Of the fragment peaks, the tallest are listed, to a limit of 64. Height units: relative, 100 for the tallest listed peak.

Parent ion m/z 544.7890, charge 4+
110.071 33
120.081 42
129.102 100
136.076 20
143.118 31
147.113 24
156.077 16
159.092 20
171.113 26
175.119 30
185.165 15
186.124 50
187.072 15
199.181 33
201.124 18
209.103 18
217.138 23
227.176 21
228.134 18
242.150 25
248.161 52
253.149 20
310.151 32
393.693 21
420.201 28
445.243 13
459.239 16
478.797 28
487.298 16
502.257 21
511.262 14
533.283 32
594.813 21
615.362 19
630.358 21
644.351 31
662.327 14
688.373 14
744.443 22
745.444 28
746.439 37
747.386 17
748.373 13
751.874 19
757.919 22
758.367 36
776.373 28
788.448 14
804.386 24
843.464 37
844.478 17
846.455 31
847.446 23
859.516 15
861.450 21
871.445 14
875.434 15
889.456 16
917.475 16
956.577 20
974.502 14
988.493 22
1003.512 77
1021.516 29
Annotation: nothing assigned
Peptide call: no peptide assigned
Observed mass: 2175.127 Da

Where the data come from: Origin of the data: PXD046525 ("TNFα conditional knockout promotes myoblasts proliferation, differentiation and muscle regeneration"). The sample comes from Mus musculus. Nuclear/cytoplasmic protein kit extraction, sonication, acetone precipitation, trypsin digestion, DTT/IAA; nanoLC (EASY-nLC 1200, 25 cm C18, 90 min gradient) on Orbitrap Exploris 480 with FAIMS (-45/-65 V), DDA top-25 HCD. Recorded for this sample: material: primary myoblasts; genotype: floxed control (Tnf flox); time: 2 days differentiation; extract: nuclear protein fraction. Proteins were subjected to digestion with trypsin. The peptide ions were fragmented by HCD; the mass spectrometer was Orbitrap Exploris 480.